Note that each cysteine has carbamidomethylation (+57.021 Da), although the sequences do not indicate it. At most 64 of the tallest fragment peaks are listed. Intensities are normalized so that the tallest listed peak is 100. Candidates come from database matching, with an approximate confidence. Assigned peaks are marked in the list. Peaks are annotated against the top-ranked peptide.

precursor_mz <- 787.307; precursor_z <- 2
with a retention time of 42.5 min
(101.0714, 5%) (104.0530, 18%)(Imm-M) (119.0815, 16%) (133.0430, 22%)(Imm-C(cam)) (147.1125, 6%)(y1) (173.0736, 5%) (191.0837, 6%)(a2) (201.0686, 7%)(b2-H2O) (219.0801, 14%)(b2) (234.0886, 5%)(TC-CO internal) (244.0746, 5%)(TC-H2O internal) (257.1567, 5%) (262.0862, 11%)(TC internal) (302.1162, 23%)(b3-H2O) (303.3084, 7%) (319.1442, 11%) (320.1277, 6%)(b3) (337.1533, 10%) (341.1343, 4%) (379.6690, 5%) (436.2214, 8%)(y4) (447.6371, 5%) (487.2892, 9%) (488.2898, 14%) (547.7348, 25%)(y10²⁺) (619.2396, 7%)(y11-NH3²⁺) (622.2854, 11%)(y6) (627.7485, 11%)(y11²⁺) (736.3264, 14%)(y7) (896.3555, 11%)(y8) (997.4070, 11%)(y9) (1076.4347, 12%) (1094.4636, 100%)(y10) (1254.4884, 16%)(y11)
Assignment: MSTCPTCNGEGTMK [99%]
Mods: only the fixed ones | Intensity explained: 75% | Specificity: one end was not made by the enzyme

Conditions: The digesting enzyme was trypsin. For these spectra the fragmentation method was HCD.